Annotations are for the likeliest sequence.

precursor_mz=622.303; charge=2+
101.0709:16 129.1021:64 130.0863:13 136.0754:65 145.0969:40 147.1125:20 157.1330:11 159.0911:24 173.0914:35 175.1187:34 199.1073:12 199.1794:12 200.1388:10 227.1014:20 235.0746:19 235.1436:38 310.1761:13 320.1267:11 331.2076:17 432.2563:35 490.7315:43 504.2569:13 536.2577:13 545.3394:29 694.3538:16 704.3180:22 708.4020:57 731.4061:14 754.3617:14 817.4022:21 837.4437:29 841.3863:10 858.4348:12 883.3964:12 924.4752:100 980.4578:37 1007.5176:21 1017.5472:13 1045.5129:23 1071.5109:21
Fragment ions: 924.4752 is y8+, 136.0754 is Y immonium, 708.4020 is y6+, 145.0969 is a2+, 173.0914 is b2+, 432.2563 is y4+, 175.1187 is y1+, 545.3394 is y5+, 837.4437 is y7+, 1007.5176 is y9-CH4SO+, 1071.5109 is y9+, 235.0746 is M[Oxidation]S internal, 331.2076 is y3+, 504.2569 is y9-CH4SO++, 536.2577 is y9++, 320.1267 is b3+
First choice: TAM[Oxidation]SEYLTGVR, 0.99
Elemental formula: C52H86N14O19S
Share of listed intensity explained: 52%
Bonds covered: 8 of 10
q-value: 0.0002
Protein: Fe2OG dioxygenase domain-containing protein (AXG93_1200s1050, A0A176WLI5)
Position in protein: 180-190
Taxon: Marchantia polymorpha
Precursor neutral mass: 1242.591 Da
Order not shown by the fragments: T1-A2, G9-V10

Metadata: Species of origin: Marchantia polymorpha. Conditions of this sample: run type: fraction series; material: thallus with rhizoids; pooled conditions: Tak-1, Tak-2, Mpfer-1, Mpmri-1; extract: strong cation exchange fractionation; fraction: SCX fraction 6. Enzyme used for proteolysis: trypsin. MS2 spectra: HCD, acquired on Q Exactive Plus.